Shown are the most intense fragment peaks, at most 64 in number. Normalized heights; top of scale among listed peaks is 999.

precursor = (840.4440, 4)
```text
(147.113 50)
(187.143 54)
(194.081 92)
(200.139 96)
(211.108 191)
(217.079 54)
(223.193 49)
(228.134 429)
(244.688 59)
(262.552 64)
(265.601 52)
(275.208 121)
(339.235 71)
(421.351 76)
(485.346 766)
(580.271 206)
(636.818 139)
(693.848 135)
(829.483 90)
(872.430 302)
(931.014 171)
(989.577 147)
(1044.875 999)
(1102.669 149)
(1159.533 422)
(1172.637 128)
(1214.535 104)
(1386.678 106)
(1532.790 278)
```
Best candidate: VQPNRFELDTGEILTLDDAELNQYVPLKK
ID confidence: good
Could also be: -
Chemical formula: C150H240N38O49
Theoretical neutral mass: 3357.7456 Da
Share of listed intensity explained: 44%
Precursor neutral mass: 3357.747 Da
Peaks accounted for:
| m/z | ion |
|---|---|
| 147.113 | y1+ |
| 275.208 | y2+ |
| 485.346 | y4+ |
| 989.577 | y8+ |
| 1102.669 | y9+ |
| 1532.790 | y13+ |
| 228.134 | b2+ |
| 1386.678 | b12+ |
| 693.848 | b12++ |
| 211.108 | b2-NH3+ |
| 200.139 | a2+ |

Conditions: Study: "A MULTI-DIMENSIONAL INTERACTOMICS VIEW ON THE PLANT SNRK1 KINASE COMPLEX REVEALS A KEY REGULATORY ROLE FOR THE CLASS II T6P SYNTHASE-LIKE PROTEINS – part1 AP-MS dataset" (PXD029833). The sample was sourced from Arabidopsis thaliana. GSrhino tag affinity purification on IgG magnetic beads from total protein extracts (some with DSP cross-linking or digitonin, or TAP), on-bead or in-solution Trypsin/Lys-C digestion, label-free LC-MS/MS on LTQ Orbitrap Velos or Q Exactive. Digestion of the proteins employed trypsin.